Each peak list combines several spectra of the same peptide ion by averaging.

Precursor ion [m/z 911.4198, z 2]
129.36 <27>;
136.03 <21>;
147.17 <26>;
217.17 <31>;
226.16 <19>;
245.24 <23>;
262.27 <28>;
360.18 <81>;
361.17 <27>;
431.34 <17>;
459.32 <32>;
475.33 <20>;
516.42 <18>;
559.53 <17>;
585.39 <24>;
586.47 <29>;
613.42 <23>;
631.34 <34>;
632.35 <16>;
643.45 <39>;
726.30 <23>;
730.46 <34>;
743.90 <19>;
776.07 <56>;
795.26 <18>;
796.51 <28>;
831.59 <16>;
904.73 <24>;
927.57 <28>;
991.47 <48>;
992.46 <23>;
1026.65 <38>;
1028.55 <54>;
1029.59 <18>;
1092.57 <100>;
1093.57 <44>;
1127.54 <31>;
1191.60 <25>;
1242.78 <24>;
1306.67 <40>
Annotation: y1 +K = 147.17 | y2 +D = 262.27 | y5 +PQV = 586.47 | y6 +G = 643.45 | y9 +SNM(ox) = 991.47 | y10 +T = 1092.57 | y11 +V = 1191.60 | y12 +D = 1306.67 | y14²⁺ +PF = 776.07 | b5 = 516.42 | b6 +D = 631.34 | b7 +V = 730.46 | b8 +T = 831.59 | y2-NH3 = 245.24 | b6-H2O = 613.42 | b6 iso1 = 632.35 | y9 iso1 = 992.46 | y10 iso1 = 1093.57
Putative peptide: VGDPFDVTSNM(ox)GPQVDK (prob. 99%)
Elemental formula: C77H120N20O29S | Calculated mass: 1820.8251 Da | Backbone bonds with an ion: 9 of 16 | Residues the ladder does not order: V1-D3, P4-F5, S9-M11, P13-V15

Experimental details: The sample was obtained from Zea mays. Fragment ions were generated by HCD. MS2 resolution: low (0.5 m/z tolerance).